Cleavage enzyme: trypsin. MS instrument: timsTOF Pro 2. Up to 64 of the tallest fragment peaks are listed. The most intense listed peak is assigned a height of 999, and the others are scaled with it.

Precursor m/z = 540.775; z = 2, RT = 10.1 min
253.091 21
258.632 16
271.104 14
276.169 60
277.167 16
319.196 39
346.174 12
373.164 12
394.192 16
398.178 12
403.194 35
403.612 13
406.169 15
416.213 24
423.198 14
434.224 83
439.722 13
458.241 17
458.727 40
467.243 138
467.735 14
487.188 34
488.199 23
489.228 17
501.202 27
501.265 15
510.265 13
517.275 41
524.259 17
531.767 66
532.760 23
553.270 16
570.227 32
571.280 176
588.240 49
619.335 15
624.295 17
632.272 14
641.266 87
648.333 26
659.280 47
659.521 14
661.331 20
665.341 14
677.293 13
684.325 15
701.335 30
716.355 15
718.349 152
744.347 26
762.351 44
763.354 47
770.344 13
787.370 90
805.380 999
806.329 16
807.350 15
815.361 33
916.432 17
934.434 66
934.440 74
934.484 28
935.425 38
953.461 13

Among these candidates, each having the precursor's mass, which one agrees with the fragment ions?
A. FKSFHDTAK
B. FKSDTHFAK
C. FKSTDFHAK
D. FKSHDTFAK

The answer is FKSFHDTAK, option A. A count of matched b and y ions gives 11 for A, 6 for B, 6 for C and 6 for D.

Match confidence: 0.99
Peak annotations:
  253.091 int. HD
  276.169 b2
  319.196 y3
  346.174 b3-17
  373.164 b6-17(2+)
  394.192 y7-18(2+)
  403.194 y7(2+)
  416.213 y4-18
  423.198 b7-18(2+)
  434.224 y4
  458.241 y8-18(2+)
  467.243 y8(2+)
  487.188 int. SFHD
  510.265 b4
  531.767 p-18(2+)
  553.270 y5-18
  571.280 y5
  718.349 y6
  744.347 b6-18
  762.351 b6
  787.370 y7-18
  805.380 y7
  916.432 b8-18
  934.440 b8